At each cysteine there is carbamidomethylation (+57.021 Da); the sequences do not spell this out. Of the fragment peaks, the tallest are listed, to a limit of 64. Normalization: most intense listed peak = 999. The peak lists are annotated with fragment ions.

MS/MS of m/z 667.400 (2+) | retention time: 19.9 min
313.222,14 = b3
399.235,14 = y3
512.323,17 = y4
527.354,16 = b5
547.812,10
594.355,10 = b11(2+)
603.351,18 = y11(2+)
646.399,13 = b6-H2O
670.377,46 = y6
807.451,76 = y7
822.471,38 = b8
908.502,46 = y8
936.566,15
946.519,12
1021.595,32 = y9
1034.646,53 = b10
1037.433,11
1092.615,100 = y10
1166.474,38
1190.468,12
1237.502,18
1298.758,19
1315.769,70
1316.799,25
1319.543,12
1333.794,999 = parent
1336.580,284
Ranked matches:
  KLALTHSALVH[Oxidation]K (75%)

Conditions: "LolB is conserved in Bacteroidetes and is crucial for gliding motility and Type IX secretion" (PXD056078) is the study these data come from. The biological source of the sample is Flavobacterium johnsoniae. Membranes pelleted by ultracentrifugation, inner membrane solubilized with N-lauroylsarcosine; FASP trypsin digestion; nanoElute2 60 min gradient, C18 25 cm column; timsTOF Pro PASEF; PEAKS label-free quantification. The peptides come from proteins digested with trypsin. The peptides were measured on timsTOF Pro.